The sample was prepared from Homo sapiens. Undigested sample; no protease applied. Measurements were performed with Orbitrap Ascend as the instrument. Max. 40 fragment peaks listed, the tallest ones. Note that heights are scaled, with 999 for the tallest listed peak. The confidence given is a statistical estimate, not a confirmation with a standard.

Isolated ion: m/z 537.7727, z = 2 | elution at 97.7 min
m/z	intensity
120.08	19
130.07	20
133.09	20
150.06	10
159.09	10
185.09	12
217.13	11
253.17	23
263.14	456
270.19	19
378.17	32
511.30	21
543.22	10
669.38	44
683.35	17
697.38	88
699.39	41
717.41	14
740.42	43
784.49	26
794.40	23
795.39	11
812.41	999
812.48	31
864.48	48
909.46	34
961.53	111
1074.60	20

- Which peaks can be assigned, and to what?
  263.14 -> y2, 378.17 -> y3, 270.19 -> b2, 511.30 -> b5, 697.38 -> b6, 812.41 -> b7, 909.46 -> b8, 253.17 -> b2-NH3, 794.40 -> b7-H2O, 795.39 -> b7-NH3, 669.38 -> a6, 185.09 -> PS internal, 120.08 -> immonium F, 159.09 -> immonium W

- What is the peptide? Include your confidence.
    LRGPSWDPF, secure, 99%

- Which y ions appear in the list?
  y2 and y3.

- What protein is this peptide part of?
  Heat shock protein beta-1 (HSPB1, P04792), residues 11 to 19.

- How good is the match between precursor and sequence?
  Calculated m/z 537.7720 implies an error of +1.3 ppm.